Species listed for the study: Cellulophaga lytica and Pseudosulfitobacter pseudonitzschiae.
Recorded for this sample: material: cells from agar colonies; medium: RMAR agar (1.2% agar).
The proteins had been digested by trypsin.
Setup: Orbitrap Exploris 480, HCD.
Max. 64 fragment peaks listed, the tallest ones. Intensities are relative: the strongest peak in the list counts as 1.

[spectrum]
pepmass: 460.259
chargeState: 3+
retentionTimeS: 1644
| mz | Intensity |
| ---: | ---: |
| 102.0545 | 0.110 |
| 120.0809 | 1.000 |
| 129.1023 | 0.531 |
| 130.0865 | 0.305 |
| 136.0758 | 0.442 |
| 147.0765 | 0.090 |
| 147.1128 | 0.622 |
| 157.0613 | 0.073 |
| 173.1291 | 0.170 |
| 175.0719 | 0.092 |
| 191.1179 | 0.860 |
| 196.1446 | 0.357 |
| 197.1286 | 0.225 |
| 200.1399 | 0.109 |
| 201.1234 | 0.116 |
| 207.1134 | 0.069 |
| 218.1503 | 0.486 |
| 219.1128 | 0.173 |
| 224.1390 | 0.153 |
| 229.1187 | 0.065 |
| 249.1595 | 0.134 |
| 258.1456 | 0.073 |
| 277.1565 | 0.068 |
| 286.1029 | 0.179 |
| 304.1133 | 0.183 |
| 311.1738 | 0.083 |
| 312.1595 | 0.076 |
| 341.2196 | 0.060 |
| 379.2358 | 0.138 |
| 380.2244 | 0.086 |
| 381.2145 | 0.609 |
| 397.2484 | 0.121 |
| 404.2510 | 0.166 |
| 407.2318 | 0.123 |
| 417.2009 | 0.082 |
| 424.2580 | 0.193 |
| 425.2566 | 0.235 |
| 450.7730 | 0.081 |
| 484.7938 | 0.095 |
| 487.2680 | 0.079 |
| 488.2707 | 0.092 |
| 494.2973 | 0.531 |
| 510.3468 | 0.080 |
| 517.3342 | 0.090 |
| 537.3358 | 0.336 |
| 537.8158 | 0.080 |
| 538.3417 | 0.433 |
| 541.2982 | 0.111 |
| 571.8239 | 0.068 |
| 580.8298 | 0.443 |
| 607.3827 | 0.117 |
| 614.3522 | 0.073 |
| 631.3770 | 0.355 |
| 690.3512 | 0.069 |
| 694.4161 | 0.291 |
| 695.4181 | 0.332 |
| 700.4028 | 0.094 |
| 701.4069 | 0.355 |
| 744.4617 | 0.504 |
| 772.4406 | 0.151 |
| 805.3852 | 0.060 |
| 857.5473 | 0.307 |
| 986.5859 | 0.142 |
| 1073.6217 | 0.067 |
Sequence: AFSSELLNIKEK
Confidence in the match: high
Elemental formula: C62H103N15O20 | Bond coverage: 9 of 11 | From protein: peptide-methionine (R)-S-oxide reductase (Celly_0189, F0RGJ9) | Protein's organism: Cellulophaga lytica | Order not fixed by the main ion series: A1-F2, K10-E11
Fragment ions: {"imm(F)": 120.0809, "a2": 191.1179, "y1": 147.1128, "y1-H2O": 129.1023, "y6": 744.4617, "y10++": 580.8298, "y5": 631.3770, "y7": 857.5473, "y1-NH3": 130.0865, "SSE internal": 304.1133, "SSE-H2O internal": 286.1029, "b2": 219.1128, "y3": 404.2510, "y8": 986.5859, "imm(E)": 102.0545, "y8-H2O++": 484.7938, "y4": 517.3342, "SSEL internal": 417.2009, "y2-H2O": 258.1456, "y5-NH3": 614.3522, "y10-H2O++": 571.8239, "y9": 1073.6217, "LLN internal": 341.2196}